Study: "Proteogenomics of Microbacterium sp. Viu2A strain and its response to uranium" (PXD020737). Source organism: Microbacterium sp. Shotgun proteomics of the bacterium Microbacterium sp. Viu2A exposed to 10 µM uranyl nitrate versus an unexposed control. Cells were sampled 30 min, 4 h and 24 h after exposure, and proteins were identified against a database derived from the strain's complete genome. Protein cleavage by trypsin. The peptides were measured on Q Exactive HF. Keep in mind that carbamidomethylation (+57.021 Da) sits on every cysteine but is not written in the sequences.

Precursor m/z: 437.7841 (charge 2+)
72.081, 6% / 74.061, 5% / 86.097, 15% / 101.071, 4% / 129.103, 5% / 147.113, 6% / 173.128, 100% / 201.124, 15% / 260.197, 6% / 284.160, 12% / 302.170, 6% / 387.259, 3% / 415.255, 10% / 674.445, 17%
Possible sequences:
1. TVTSLLIK (almost certain, 99%)
Modifications: none; Elemental formula: C40H75N9O12; Calculated mass: 873.5535 Da; Precursor mass error: +0.1 ppm; Observed mass: 873.554 Da; Order taken from the database: S4-L6
Annotation: 173.128 a2, 674.445 y6, 201.124 b2, 86.097 imm(L/I), 284.160 b3-18, 415.255 int(TSLL), 72.081 imm(V), 302.170 b3, 260.197 y2, 147.113 y1, 129.103 y1-18, 74.061 a1, 387.259 y7^2